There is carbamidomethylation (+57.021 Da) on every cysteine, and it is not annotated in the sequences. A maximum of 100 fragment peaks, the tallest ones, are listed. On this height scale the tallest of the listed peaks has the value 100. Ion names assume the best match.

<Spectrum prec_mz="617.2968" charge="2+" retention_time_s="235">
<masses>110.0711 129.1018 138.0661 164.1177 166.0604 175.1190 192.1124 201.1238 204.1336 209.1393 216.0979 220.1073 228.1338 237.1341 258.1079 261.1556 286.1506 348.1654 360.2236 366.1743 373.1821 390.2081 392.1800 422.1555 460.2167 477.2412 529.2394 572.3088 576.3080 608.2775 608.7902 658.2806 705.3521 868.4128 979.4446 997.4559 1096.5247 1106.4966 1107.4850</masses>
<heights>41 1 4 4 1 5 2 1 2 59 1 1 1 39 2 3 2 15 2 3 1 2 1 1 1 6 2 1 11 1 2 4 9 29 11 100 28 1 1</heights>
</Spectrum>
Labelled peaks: y1 +R at 175.1190 | y3 +SQ at 390.2081 | y4 +S at 477.2412 | y5 +V at 576.3080 | y6 +E at 705.3521 | y7 +Y at 868.4128 | y8 +E at 997.4559 | y9 +V at 1096.5247 | b2 +HV at 237.1341 | b3 +E at 366.1743 | b4 +Y at 529.2394 | b5 +E at 658.2806 | y2-NH3 at 286.1506 | y3-NH3 at 373.1821 | y4-NH3 at 460.2167 | y8-H2O at 979.4446 | b3-H2O at 348.1654 | a2 at 209.1393 | internal SQ at 216.0979 | internal VEY at 392.1800 | internal EYE at 422.1555 | immonium H at 110.0711
Leading candidate: HVEYEVSSQR
Certainty: confident, 99%
Mods: none
Chemical formula: C52H80N16O19
Calculated monoisotopic mass: 1232.5786 Da
Mass error: +0.4 ppm
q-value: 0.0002
Observed mass: 1232.579 Da
Order taken from the database: S8-Q9

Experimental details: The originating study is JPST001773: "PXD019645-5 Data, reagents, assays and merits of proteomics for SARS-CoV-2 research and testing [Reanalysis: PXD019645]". Enzymatic digestion was performed using trypsin. Data acquired on Orbitrap Fusion Lumos.